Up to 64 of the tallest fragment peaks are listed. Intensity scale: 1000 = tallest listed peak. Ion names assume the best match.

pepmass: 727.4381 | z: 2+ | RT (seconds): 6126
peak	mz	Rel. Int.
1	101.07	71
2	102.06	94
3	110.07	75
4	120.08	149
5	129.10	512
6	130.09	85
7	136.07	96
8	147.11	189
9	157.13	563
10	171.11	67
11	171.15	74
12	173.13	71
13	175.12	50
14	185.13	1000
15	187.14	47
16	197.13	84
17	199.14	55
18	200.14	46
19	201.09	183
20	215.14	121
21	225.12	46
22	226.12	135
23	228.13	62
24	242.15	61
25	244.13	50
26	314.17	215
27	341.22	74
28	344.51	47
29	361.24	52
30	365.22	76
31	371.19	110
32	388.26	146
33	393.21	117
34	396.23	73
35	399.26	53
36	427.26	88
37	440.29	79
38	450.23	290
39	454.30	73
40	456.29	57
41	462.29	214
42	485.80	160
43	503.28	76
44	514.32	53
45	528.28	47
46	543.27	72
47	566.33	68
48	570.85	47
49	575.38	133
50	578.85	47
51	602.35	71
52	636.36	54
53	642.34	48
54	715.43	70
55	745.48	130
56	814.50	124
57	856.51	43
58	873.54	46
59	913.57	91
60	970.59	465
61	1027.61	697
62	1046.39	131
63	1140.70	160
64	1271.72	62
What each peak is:
- 101.07: immonium Q
- 102.06: immonium E
- 129.10: y1-H2O
- 130.09: y1-NH3
- 147.11: y1
- 157.13: a2
- 171.11: int LG
- 185.13: b2
- 187.14: int IT-CO
- 197.13: int IT-H2O
- 201.09: int AE
- 215.14: int IT
- 226.12: int PQ
- 314.17: b3
- 361.24: y3
- 371.19: int AELG
- 396.23: int LGPQ
- 427.26: b4
- 462.29: y4
- 485.80: y9++
- 570.85: y11++
- 575.38: y5
- 745.48: y7
- 856.51: y8-NH3
- 873.54: y8
- 970.59: y9
- 1027.61: y10
- 1140.70: y11
Ranking: {"LAELGPQGLITTLK": "99%"}
Modified residues: none; Molecular formula: C66H116N16O20; Error: +4.4 ppm; Intensity explained: 67%; Cleavages seen: 10 of 13; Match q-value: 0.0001; Source protein: Methionyl-tRNA formyltransferase (fmt, Q8X8F1); Location: 172-185

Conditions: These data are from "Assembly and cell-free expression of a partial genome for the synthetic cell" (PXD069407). A multicistronic plasmid carrying several genes relevant to a synthetic cell, forming a partial minimal genome, was expressed in the recombinant PURE cell-free system. Sample details: material: cell-free expression reaction (PURE system); time: 16 h at 37 °C; extract: tryptic digest. enzyme=trypsin. The mass spectrometer was Q Exactive.